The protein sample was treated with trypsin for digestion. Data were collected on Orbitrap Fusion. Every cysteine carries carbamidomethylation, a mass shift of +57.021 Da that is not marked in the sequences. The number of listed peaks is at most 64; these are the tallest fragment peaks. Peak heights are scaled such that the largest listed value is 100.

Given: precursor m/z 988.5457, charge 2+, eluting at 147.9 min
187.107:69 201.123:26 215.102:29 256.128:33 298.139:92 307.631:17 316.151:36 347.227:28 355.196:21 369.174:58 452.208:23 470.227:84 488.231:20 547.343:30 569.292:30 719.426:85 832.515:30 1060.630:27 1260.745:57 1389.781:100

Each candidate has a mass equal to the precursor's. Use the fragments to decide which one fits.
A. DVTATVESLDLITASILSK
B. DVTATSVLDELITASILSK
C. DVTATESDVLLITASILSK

Answer: A
The number of matched b and y ions is 10 for A, 7 for B and 7 for C.

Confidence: 99%
Peaks accounted for: a2 = 187.107; int VT = 201.123; b2 = 215.102; b3-H2O = 298.139; b3 = 316.151; y3 = 347.227; b4-H2O = 369.174; b5-H2O = 470.227; b5 = 488.231; y5 = 547.343; b6-H2O = 569.292; y7 = 719.426; y8 = 832.515; y10 = 1060.630; y12 = 1260.745; y13 = 1389.781